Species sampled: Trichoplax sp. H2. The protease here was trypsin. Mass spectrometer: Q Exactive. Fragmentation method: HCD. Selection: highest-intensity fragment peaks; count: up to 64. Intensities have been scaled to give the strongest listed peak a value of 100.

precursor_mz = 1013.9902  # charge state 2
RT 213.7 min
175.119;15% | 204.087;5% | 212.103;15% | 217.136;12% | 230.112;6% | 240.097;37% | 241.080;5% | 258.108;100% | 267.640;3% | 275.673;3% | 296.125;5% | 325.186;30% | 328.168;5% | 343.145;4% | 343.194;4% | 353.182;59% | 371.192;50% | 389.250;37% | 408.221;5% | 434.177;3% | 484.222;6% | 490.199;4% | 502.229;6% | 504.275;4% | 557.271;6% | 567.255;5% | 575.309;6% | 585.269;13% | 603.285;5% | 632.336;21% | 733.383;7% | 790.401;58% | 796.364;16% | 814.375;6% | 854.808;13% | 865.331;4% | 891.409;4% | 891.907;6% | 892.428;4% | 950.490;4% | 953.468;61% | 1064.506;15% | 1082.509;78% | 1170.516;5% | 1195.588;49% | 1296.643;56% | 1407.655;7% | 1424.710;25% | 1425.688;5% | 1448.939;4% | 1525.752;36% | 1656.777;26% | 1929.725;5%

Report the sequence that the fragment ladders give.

The uncharged mass of the precursor at m/z 1013.9902 (2+) is 2025.966 Da.

The y ladder begins at 19.018 (water plus a proton) and is read from the C-terminus:
y1 175.119: +156.101 = R
y3 389.250: +214.131 = a gap (could be L/I + T, in either order)
y4 504.275: +115.025 = D
y5 575.309: +71.034 = A
y6 632.336: +57.027 = G
y7 733.383: +101.047 = T
y8 790.401: +57.018 = G
y9 953.468: +163.067 = Y
y10 1082.509: +129.041 = E
y11 1195.588: +113.079 = L/I
y12 1296.643: +101.055 = T
y13 1424.710: +128.067 = Q
y14 1525.752: +101.042 = T
y15 1656.777: +131.025 = M
Subtract the last y ion from the whole peptide (MH+): 370.20 = a gap that this step does not resolve

b ladder (N-terminus first), start = proton (1.007):
b2 258.108: +257.101 = a gap (could be A + W, or C(+57.02) + P, or E + Q, in either order)
b3 371.192: +113.084 = L/I
b4 502.229: +131.037 = M
b5 603.285: +101.056 = T

So far the sequence reads <gap 257.101>LMTQTLEYGTGAD<gap 214.131>R, with masses in place of the unread parts. Each L may be isoleucine.

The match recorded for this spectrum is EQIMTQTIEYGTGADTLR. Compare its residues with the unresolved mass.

257.101 = EQ (calculated 257.101)
214.131 = TL (calculated 214.132)
The whole peptide comes to 2025.968 Da, against 2025.966 measured.

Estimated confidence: almost certain, 99%
Matched peaks: {"y1": 175.119, "y3": 389.250, "y4": 504.275, "y5": 575.309, "y6": 632.336, "y7": 733.383, "y8": 790.401, "y9": 953.468, "y10": 1082.509, "y11": 1195.588, "y12": 1296.643, "y13": 1424.710, "y14": 1525.752, "y15": 1656.777, "b2": 258.108, "b3": 371.192, "b4": 502.229, "b5": 603.285, "y10-H2O": 1064.506, "y13-NH3": 1407.655, "b2-H2O": 240.097, "b2-NH3": 241.080, "b3-H2O": 353.182, "b4-H2O": 484.222, "b5-H2O": 585.269, "b7-H2O": 814.375, "a2": 230.112, "a3": 343.194}